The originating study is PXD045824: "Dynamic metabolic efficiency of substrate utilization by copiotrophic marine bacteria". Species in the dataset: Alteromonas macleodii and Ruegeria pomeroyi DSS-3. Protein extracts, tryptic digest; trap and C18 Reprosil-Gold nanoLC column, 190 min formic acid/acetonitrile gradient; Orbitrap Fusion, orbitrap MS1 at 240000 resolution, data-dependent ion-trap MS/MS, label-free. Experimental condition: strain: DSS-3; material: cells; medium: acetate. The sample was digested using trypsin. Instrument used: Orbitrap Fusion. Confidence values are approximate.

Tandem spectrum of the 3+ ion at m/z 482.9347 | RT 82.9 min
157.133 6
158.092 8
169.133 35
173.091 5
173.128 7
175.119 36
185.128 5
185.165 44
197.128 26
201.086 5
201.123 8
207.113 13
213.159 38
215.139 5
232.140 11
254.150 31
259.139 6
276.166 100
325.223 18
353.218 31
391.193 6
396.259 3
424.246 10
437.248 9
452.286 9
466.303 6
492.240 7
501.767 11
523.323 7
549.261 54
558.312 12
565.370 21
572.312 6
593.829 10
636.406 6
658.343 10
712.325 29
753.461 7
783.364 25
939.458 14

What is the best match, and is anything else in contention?
VIVPVGVAYGTDTR
Probability correct: 99%

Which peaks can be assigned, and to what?
158.092 = y1-NH3; 169.133 = int(VP-CO); 175.119 = y1; 185.165 = a2; 197.128 = int(VP); 213.159 = b2; 254.150 = int(PVG); 259.139 = y2-NH3; 276.166 = y2; 353.218 = int(VPVG); 391.193 = y3; 492.240 = y4; 549.261 = y5; 565.370 = b6; 712.325 = y6; 783.364 = y7; 939.458 = y9